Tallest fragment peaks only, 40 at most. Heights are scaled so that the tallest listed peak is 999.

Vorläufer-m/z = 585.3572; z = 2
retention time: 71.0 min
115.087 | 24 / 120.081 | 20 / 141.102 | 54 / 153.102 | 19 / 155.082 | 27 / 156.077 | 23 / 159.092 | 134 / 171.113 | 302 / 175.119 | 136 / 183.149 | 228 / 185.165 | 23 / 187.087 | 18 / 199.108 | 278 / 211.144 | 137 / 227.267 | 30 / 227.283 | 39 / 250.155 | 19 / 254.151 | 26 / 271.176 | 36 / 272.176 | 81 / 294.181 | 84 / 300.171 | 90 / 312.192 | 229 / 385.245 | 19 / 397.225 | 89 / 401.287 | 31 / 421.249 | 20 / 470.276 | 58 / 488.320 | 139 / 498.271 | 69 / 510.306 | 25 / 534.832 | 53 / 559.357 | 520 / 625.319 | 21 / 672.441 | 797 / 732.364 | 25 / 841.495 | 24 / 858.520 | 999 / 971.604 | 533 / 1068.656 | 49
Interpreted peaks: y1 +R 175.119 | y3 +LI 401.287 | y4 +S 488.320 | y5 +A 559.357 | y6 +L 672.441 | y7 +W 858.520 | y8 +L 971.604 | y9 +P 1068.656 | y9++ 534.832 | b2 +TP 199.108 | b3 +L 312.192 | b4 +W 498.271 | y2-NH3 271.176 | y7-NH3 841.495 | y7-NH3++ 421.249 | b3-H2O 294.181 | a2 171.113 | a4 470.276 | internal-PL-CO 183.149 | internal-PL 211.144 | internal-LW-CO 272.176 | internal-LW 300.171 | internal-LASL 385.245 | internal-PLW 397.225 | internal-PLWL 510.306 | imm(W) 159.092
Proposed peptides: {"TPLWLASLIR": 0.99}
PTMs: none
Error: +2.6 ppm
Precursor neutral mass: 1168.700 Da
Residues the ladder does not order: none

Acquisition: The peptides come from proteins digested with trypsin. The technique used to fragment the peptides was HCD.